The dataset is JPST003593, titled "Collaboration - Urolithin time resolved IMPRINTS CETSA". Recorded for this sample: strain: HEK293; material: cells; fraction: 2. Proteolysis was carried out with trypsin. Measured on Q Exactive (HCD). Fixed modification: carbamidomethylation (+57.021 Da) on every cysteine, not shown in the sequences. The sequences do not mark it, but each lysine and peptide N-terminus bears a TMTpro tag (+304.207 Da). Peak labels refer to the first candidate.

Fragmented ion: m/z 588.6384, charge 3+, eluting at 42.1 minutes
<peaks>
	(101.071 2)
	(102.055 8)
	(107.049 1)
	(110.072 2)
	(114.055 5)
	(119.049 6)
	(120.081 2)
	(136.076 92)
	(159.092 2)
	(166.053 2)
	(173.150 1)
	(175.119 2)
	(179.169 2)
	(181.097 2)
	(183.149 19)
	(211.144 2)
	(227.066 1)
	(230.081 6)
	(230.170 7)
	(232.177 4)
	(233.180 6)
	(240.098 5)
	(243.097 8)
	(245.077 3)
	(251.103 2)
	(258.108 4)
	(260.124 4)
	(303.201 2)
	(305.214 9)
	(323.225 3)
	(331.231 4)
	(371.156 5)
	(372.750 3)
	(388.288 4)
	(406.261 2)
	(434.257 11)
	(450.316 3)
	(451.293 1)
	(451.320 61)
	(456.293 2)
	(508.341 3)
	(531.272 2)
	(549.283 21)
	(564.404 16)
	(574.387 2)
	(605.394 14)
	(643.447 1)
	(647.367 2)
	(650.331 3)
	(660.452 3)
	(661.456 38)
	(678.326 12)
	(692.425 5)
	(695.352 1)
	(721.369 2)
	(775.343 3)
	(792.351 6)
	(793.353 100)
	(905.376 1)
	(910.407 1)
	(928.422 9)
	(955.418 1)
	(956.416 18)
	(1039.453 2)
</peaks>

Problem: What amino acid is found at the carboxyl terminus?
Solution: Lysine, written K.

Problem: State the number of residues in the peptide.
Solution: A total of 9 residues.

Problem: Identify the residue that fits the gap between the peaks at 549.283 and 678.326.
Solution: gap=129.043; residue=glutamate (E); residue mass=129.043

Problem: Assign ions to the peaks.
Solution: 451.32 [y1 +K], 564.40 [y2 +I], 661.46 [y3 +P], 331.23 [y3 2+], 434.26 [b1 +E], 549.28 [b2 +D], 678.33 [b3 +E], 793.35 [b4 +D], 956.42 [b5 +Y], 643.45 [y3-H2O], 531.27 [b2-H2O], 775.34 [b4-H2O], 1039.45 [b6-CH4SO], 406.26 [a1], 650.33 [a3], 928.42 [a5], 183.15 [int(PI-CO)], 211.14 [int(PI)], 227.07 [int(DE-H2O)], 245.08 [int(DE)], 102.06 [imm(E)], 136.08 [imm(Y)], 305.21 [intact tag]

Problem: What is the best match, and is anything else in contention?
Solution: EDEDYM(+15.99)PIK
ID confidence: confident, 99%